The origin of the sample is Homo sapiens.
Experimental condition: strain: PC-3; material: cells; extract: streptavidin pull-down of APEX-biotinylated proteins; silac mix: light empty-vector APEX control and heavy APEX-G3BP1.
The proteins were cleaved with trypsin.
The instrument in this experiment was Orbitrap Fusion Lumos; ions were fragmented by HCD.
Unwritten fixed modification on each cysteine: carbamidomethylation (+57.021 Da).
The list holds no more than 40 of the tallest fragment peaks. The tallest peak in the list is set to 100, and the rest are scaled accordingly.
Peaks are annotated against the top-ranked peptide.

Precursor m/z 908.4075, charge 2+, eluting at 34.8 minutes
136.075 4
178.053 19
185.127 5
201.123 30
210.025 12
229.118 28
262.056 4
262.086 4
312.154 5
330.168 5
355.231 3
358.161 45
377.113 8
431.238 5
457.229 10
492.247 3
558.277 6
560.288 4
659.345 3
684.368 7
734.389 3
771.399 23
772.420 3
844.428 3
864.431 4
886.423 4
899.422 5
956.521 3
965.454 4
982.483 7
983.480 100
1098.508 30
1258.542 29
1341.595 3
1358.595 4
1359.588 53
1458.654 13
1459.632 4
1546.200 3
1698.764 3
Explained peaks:
y1 +R(+10) 185.13
y3 +GL 355.23
y7 684.37
y8 +S 771.40
y9 +D 886.42
y10 +P 983.48
y10 2+ 492.25
y11 +D 1098.51
y12 +C 1258.54
y13 +T 1359.59
y14 +V 1458.65
b2 +DL 229.12
b3 +E 358.16
b4 +V 457.23
b5 +T 558.28
a2 201.12
a3 330.17
int TC 262.09
int TCD 377.11
Sequences that fit:
- DLEVTCDPDSGGSQGLR(+10) | secure, 99%
PTMs: a heavy SILAC label on R17
Elemental formula: C65[13C]6H116N18[15N]4O31S
Calculated monoisotopic mass: 1814.7980 Da
Precursor mass error: +1.3 ppm
Matched intensity: 79%
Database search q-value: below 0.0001
From protein: 182 kDa tankyrase-1-binding protein (TNKS1BP1, Q9C0C2)
Protein positions: 1319-1335
Organism: Homo sapiens
Observed mass: 1814.800 Da
Residues the ladder does not order: D1-L2, G11-Q14, G15-L16